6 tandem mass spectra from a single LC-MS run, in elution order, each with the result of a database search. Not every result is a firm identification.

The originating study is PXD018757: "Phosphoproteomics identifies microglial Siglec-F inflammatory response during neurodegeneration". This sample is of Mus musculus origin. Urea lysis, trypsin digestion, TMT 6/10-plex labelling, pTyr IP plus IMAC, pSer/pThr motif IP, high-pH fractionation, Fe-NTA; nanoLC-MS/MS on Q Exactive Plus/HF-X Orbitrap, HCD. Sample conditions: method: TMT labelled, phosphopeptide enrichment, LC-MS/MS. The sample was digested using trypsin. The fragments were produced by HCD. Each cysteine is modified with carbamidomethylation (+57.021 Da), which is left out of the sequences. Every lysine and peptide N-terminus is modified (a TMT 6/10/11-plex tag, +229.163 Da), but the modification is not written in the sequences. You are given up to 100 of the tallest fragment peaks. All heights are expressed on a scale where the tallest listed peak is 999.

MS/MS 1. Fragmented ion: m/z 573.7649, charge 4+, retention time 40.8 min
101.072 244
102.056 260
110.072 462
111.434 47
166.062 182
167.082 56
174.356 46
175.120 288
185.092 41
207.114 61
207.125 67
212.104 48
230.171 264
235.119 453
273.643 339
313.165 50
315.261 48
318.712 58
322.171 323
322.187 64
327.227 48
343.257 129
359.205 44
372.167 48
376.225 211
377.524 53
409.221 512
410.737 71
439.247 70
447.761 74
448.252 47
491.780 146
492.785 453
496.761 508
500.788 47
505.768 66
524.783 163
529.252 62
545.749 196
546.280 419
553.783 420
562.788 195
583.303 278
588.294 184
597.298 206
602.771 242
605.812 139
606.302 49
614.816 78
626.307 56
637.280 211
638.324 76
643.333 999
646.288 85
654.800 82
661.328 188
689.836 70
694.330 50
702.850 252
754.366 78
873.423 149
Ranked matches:
#1 IHRDS(+79.97)GDNSQTEPHSFR: secure
Modified residues: phosphorylation on S5
Protein match: High affinity cAMP-specific and IBMX-insensitive 3',5'-cyclic phosphodiesterase 8B (Pde8b, E9Q4S1)
Residues: 373-389
Interpreted peaks: 101.07 -> immonium Q; 102.06 -> immonium E; 110.07 -> immonium H; 175.12 -> y1; 207.13 -> int PH-CO; 230.17 -> tag ion; 235.12 -> int PH; 273.64 -> y4++; 313.17 -> y5-H2O++; 315.26 -> a1; 318.71 -> b3++; 322.17 -> y5++; 322.19 -> y2; 343.26 -> b1; 372.17 -> int HSF; 376.23 -> b4++; 409.22 -> y3; 410.74 -> b5-H3PO4++; 439.25 -> b6-H3PO4++; 496.76 -> b7-H3PO4++; 529.25 -> y4-NH3; 545.75 -> b7++; 546.28 -> y4; 553.78 -> b8-H3PO4++; 597.30 -> b9-H3PO4++; 602.77 -> b8++; 626.31 -> y5-NH3; 637.28 -> b9-H2O++; 643.33 -> y5; 646.29 -> b9++; 661.33 -> b10-H3PO4++; 754.37 -> y6-H2O; 873.42 -> y7

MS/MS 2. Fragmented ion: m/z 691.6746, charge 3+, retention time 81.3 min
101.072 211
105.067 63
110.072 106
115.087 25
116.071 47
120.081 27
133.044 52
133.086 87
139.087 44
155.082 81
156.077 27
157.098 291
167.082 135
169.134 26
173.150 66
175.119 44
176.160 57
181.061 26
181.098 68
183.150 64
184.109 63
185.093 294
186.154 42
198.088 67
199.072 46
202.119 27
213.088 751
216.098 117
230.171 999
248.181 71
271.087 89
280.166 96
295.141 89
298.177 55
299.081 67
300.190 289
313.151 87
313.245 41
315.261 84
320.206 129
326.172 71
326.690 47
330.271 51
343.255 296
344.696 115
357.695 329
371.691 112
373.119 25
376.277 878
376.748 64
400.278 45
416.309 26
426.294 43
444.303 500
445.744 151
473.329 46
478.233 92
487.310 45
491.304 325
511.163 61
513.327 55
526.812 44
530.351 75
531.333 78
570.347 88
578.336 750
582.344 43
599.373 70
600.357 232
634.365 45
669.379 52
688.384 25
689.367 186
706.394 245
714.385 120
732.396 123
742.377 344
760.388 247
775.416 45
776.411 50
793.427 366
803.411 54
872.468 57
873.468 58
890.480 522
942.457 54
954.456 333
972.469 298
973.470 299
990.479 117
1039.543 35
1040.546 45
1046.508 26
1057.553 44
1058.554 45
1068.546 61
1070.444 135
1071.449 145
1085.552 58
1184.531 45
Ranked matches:
#1 LTSS(+79.97)CPDLPSQSDK: probable
Modified residues: phosphorylation on S4
Protein match: Syntaxin-17 (Stx17, Q9D0I4)
Residues: 285-298
Interpreted peaks: 101.07 -> immonium Q; 133.04 -> immonium C(cam); 157.10 -> int PS-CO; 167.08 -> int PS-H2O; 185.09 -> int PS; 198.09 -> int SQ-H2O; 213.09 -> int PD; 216.10 -> int SQ; 230.17 -> tag ion; 280.17 -> int LPS-H2O; 295.14 -> int PSQ-H2O; 298.18 -> int LPS; 313.15 -> int PSQ; 315.26 -> a1; 326.17 -> int PDL; 343.26 -> b1; 344.70 -> y4-H2O++; 373.12 -> int CPD; 376.28 -> y1; 416.31 -> a2; 426.29 -> b2-H2O; 444.30 -> b2; 445.74 -> y6++; 491.30 -> y2; 513.33 -> b3-H2O; 531.33 -> b3; 578.34 -> y3; 600.36 -> b4-H3PO4; 688.38 -> y4-H2O; 689.37 -> y4-NH3; 706.39 -> y4; 760.39 -> b5-H3PO4; 775.42 -> y5-H2O; 793.43 -> y5; 872.47 -> y6-H2O; 873.47 -> y6-H2O isotope; 890.48 -> y6; 972.47 -> b7-H3PO4; 973.47 -> b7-H3PO4 isotope; 1070.44 -> b7; 1071.45 -> b7 isotope; 1085.55 -> b8-H3PO4

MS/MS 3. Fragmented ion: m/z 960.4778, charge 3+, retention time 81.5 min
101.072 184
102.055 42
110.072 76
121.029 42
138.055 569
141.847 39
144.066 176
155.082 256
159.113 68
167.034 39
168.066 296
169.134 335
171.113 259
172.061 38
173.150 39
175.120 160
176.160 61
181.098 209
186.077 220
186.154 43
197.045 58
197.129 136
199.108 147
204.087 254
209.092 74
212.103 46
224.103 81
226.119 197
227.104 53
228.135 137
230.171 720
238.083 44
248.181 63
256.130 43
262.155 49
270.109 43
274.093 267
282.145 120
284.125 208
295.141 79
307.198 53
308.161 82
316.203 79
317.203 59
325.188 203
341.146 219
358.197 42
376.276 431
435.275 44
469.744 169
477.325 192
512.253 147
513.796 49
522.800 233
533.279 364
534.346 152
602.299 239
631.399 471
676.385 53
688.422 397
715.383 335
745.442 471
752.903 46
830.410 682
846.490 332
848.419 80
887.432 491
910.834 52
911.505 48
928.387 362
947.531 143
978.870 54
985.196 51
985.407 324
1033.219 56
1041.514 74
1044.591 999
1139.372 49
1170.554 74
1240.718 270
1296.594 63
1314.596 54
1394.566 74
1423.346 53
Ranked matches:
#1 STDS(+79.97)LDGPGEGSVQPVPTTGGPGTK: secure
Modified residues: phosphorylation on S4
Protein match: Rho GTPase-activating protein 33 (Arhgap33, Q80YF9)
Residues: 29-53
Interpreted peaks: 101.07 -> immonium Q; 102.06 -> immonium E; 155.08 -> int GP; 169.13 -> int PV-CO; 171.11 -> int PT-CO; 181.10 -> int PT-H2O; 197.13 -> int PV; 199.11 -> int PT; 212.10 -> int GPG; 226.12 -> int QP; 228.14 -> int VQ; 230.17 -> tag ion; 256.13 -> int PGT; 270.11 -> int DGP; 284.13 -> int PGE; 307.20 -> y4-H2O++; 316.20 -> y4++; 317.20 -> b1; 325.19 -> int VQP; 341.15 -> int GPGE; 376.28 -> y1; 477.33 -> y2; 513.80 -> y9-H2O++; 522.80 -> y9++; 533.28 -> b3; 534.35 -> y3; 602.30 -> b4-H3PO4; 631.40 -> y4; 688.42 -> y5; 715.38 -> b5-H3PO4; 745.44 -> y6; 830.41 -> b6-H3PO4; 846.49 -> y7; 887.43 -> b7-H3PO4; 928.39 -> b6; 947.53 -> y8; 985.41 -> b7; 1041.51 -> b9-H3PO4; 1044.59 -> y9; 1170.55 -> b10-H3PO4; 1240.72 -> y11; 1314.60 -> b12-H3PO4; 1394.57 -> b12-H2O

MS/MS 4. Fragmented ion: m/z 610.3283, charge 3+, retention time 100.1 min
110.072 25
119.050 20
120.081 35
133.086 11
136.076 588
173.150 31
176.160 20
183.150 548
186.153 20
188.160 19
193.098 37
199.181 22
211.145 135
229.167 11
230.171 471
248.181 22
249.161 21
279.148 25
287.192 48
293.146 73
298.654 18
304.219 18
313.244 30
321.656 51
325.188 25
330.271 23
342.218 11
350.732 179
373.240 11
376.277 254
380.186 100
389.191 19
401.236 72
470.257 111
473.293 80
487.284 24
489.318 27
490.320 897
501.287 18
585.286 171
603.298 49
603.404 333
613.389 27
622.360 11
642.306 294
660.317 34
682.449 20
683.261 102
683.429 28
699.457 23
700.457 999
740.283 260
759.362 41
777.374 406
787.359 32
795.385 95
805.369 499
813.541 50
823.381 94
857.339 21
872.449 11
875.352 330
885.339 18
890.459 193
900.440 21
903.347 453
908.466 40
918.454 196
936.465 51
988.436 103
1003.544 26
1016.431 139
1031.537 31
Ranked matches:
#1 GNS(+79.97)DGYIIPINK: secure
Modified residues: phosphorylation on S3
Protein match: Adhesion G protein-coupled receptor L2 (Adgrl2, Q8JZZ7)
Residues: 1456-1467
Interpreted peaks: 136.08 -> immonium Y; 183.15 -> int IP-CO; 211.15 -> int IP; 230.17 -> tag ion; 287.19 -> b1; 325.19 -> int PIN; 342.22 -> y4-NH3++; 350.73 -> y4++; 373.24 -> a2; 376.28 -> y1; 401.24 -> b2; 470.26 -> b3-H3PO4; 473.29 -> y2-NH3; 490.32 -> y2; 585.29 -> b4-H3PO4; 603.40 -> y3; 642.31 -> b5-H3PO4; 682.45 -> y4-H2O; 683.26 -> b4; 683.43 -> y4-NH3; 700.46 -> y4; 740.28 -> b5; 805.37 -> b6-H3PO4; 813.54 -> y5; 875.35 -> a6; 885.34 -> b6-H2O; 903.35 -> b6; 918.45 -> b7-H3PO4; 988.44 -> a7; 1016.43 -> b7; 1031.54 -> b8-H3PO4

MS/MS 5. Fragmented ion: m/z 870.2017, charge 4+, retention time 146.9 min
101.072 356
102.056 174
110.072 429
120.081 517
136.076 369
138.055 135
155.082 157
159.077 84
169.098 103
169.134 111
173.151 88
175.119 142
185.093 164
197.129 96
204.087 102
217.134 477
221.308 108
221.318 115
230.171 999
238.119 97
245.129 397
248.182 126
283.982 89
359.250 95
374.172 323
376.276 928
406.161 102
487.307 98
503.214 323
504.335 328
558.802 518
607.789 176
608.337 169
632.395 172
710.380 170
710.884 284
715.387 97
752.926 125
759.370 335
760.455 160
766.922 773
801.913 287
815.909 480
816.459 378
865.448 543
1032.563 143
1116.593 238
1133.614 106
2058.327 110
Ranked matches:
#1 S(+79.97)ESKEDVFGLVPFEEITGSQQQQK: uncertain
#2 SES(+79.97)KEDVFGLVPFEEITGSQQQQK: outside chance
The fragments leave the site open.
Protein match: BMP-2-inducible protein kinase (Bmp2k, Q91Z96)
Residues: 927-950
Interpreted peaks, taking the likeliest candidate: 101.07 -> immonium Q; 102.06 -> immonium E; 120.08 -> immonium F; 159.08 -> int TG; 169.13 -> int VP-CO; 197.13 -> int VP; 217.13 -> int PF-CO; 230.17 -> tag ion; 245.13 -> int PF; 359.25 -> y1-NH3; 374.17 -> int PFE; 376.28 -> y1; 406.16 -> int FEE; 487.31 -> y2-NH3; 503.21 -> int PFEE; 504.34 -> y2; 558.80 -> b6-H3PO4++; 607.79 -> b6++; 608.34 -> b7-H3PO4++; 632.40 -> y3; 710.38 -> b9-H3PO4++; 710.88 -> b9-H3PO4++ isotope; 759.37 -> b9++; 760.46 -> y4; 766.92 -> b10-H3PO4++; 815.91 -> b10++; 816.46 -> b11-H3PO4++; 865.45 -> b11++; 1032.56 -> y7; 1116.59 -> b6-H3PO4; 1133.61 -> y8

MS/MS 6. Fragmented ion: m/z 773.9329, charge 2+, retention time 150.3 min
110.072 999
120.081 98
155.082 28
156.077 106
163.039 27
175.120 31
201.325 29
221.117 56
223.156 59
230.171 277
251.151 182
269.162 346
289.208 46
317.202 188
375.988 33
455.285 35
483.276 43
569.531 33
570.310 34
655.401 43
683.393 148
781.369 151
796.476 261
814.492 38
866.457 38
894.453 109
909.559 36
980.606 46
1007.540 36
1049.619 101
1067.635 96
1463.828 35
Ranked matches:
#1 SPS(+79.97)SLLIASLHL: probable
Modified residues: phosphorylation on S3
Protein match: Protein FAM91A1 (Fam91a1, Q3UVG3)
Residues: 826-837
Interpreted peaks: 110.07 -> immonium H; 230.17 -> tag ion; 251.15 -> y2-H2O; 269.16 -> y2; 289.21 -> a1; 317.20 -> b1; 483.28 -> b3-H3PO4; 570.31 -> b4-H3PO4; 683.39 -> b5-H3PO4; 781.37 -> b5; 796.48 -> b6-H3PO4; 866.46 -> a6; 894.45 -> b6; 909.56 -> b7-H3PO4; 980.61 -> b8-H3PO4; 1007.54 -> b7; 1067.64 -> b9-H3PO4